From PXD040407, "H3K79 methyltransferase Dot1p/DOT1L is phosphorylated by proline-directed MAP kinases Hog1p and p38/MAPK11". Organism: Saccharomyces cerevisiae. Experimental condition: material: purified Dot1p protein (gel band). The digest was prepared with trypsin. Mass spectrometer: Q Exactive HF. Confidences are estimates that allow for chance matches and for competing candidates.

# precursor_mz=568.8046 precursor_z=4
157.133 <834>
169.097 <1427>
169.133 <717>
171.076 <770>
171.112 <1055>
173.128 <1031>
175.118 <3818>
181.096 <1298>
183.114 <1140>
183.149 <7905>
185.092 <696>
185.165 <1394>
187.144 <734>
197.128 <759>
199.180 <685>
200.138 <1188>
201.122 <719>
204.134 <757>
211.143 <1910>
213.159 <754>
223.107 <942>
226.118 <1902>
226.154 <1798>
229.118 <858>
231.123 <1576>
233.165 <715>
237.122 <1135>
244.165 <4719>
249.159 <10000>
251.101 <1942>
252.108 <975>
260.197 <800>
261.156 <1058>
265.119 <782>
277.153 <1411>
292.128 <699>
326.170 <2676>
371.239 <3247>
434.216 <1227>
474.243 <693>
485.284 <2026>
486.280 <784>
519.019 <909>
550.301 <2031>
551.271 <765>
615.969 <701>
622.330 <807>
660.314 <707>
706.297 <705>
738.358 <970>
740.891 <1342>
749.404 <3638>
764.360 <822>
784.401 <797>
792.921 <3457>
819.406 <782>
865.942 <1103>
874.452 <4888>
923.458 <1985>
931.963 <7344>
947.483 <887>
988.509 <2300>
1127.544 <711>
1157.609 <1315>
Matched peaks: 931.963 -> y16^2; 874.452 -> y15^2; 175.118 -> y1; 749.404 -> y13^2; 792.921 -> y14^2; 371.239 -> y3; 326.170 -> int. PID; 988.509 -> y17^2; 485.284 -> y4; 923.458 -> y16-17^2; 740.891 -> y13-17^2; 1157.609 -> y10; 200.138 -> b2; 183.114 -> b2-17; 865.942 -> y15-17^2; 519.019 -> y18^4; 947.483 -> y8; 784.401 -> y14-17^2; 197.128 -> b4-17^2; 474.243 -> y8^2
Best hit: KAPIDYSPSRPLPNNHNPVR, 0.99
Mods: none; Elemental formula: C100H158N32O29; Calculated monoisotopic mass: 2271.1872 Da; Mass error: +0.9 ppm; Share of listed intensity explained: 41%; Bond coverage: 11 of 19; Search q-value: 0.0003; Neutral mass: 2271.189 Da